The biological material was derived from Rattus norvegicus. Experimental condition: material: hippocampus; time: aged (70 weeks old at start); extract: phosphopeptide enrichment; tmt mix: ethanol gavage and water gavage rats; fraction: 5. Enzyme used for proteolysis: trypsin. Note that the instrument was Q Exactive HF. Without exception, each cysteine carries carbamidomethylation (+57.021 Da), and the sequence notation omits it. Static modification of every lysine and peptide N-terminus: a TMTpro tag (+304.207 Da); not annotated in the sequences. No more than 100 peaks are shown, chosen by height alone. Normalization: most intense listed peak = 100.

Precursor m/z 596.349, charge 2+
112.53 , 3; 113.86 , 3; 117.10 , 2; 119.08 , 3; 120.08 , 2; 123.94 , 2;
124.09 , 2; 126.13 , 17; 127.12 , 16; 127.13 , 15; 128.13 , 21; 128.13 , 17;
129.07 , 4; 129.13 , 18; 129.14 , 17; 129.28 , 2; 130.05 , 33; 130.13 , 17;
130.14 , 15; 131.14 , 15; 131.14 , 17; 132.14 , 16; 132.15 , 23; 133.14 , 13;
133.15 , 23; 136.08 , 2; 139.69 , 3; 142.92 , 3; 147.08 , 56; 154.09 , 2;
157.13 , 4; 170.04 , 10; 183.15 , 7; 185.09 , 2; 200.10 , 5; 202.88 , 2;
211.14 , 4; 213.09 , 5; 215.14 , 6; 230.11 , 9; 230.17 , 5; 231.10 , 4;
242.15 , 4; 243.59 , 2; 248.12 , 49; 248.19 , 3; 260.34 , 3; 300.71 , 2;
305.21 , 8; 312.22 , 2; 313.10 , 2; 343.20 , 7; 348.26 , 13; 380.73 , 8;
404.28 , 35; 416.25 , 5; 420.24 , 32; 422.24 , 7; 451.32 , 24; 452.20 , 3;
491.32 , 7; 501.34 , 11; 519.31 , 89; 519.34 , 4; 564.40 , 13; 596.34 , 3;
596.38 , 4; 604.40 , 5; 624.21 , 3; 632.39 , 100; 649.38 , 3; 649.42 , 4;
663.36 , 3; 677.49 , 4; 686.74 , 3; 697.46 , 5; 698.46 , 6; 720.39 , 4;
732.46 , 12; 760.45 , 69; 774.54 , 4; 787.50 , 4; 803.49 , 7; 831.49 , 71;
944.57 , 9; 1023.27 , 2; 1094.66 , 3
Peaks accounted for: {"147.08": "y1", "248.12": "y2", "420.24": "b1", "519.31": "b2", "632.39": "b3", "760.45": "b4", "831.49": "b5", "944.57": "b6", "129.07": "y1-H2O", "230.11": "y2-H2O", "231.10": "y2-NH3", "343.20": "y3-H2O", "491.32": "a2", "604.40": "a3", "732.46": "a4", "803.49": "a5", "596.34": "parent(2+)", "200.10": "internal QA", "215.14": "internal LT", "242.15": "internal IQ", "305.21": "intact tag", "126.13": "reporter ion", "127.12": "reporter ion", "127.13": "reporter ion", "128.13": "reporter ion", "128.13": "reporter ion", "129.13": "reporter ion", "129.14": "reporter ion", "130.13": "reporter ion", "130.14": "reporter ion", "131.14": "reporter ion", "131.14": "reporter ion", "132.14": "reporter ion", "132.15": "reporter ion", "133.14": "reporter ion", "133.15": "reporter ion"}
Peptide: DVIQALTQ
Probability: 99%
Elemental formula: C46[13C]7H91N11[15N]2O17
Calculated monoisotopic mass: 1190.6831 Da
Backbone bonds with an ion: 7 of 7
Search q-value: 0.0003